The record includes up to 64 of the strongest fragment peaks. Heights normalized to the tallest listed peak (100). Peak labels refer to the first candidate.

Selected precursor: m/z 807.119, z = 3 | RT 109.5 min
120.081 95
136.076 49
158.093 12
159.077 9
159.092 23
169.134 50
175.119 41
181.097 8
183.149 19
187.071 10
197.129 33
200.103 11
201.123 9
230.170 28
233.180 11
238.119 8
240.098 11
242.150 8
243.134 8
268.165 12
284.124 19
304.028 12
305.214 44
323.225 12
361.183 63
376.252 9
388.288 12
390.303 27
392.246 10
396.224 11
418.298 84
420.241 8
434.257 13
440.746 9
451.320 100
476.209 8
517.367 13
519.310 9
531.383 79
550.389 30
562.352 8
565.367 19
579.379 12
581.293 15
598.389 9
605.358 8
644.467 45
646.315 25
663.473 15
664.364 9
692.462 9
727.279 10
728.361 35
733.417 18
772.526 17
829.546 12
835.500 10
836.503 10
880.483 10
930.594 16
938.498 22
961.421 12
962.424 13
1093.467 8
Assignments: 451.320: y1, 550.389: y2, 663.473: y3, 434.257: b1, 581.293: b2, 728.361: b3, 938.498: b5, 930.594: y6-H2O, 664.364: b3-CH4SO, 120.081: Imm-F, 136.076: Imm-Y, 305.214: intact tag
Interpretation: [+304.2071]-EM[+15.9949]FPIIEQYGDILVK[+304.2071]
Est. probability: 0.99
Elemental formula: C100[13C]14H181N19[15N]4O31S
Observed mass: 2418.335 Da
Order not shown by the fragments: P4-I5, I6-I12
Another precursor seems to contribute: [+304.2071]-ILLQGTPVAQMAEDAVDGER (3+, m/z 806.43): 175.119: y1, 361.183: y3, 476.209: y4, 531.383: b2, 644.467: b3, 646.315: y6, 772.526: b4, 829.546: b5, 961.421: y9

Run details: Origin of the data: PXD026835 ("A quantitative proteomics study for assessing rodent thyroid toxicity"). Organism of origin: Rattus norvegicus. Conditions of this sample: strain: Wistar (RjHan:WI), male; material: liver; fraction: 2. Enzyme: trypsin. The spectra come from Q Exactive HF, and fragmentation was by HCD.